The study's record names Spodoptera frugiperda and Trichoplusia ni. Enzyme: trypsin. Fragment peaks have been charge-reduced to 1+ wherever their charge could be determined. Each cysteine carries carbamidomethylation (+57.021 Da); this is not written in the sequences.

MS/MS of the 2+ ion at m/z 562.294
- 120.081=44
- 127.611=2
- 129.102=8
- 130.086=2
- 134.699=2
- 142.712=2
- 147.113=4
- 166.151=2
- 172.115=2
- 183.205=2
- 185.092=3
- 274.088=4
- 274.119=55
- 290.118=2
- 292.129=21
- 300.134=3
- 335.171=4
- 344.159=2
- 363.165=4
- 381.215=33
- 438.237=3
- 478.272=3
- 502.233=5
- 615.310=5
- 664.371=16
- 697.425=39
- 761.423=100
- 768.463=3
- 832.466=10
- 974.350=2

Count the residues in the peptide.
11 amino acid residues.

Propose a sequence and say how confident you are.
GSFAPSVAM(ox)IK
Confidence: near certain

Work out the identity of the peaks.
761.42: y7, 274.12: b3-H2O, 120.08: Imm-F, 697.43: y7-CH4SO, 381.22: y7^2, 292.13: b3, 664.37: y6, 832.47: y8, 129.10: y1-H2O, 502.23: int(PSVAM(ox)), 335.17: a4, 147.11: y1, 363.17: b4, 478.27: y4, 768.46: y8-CH4SO, 185.09: int(PS), 130.09: y1-NH3

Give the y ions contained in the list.
y1, y4, y6, y7 and y8.

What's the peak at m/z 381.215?
m/z 381.215 is identified as y7^2, representing the last 7 residues (PSVAMIK), charge 2+.

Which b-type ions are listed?
b3 and b4.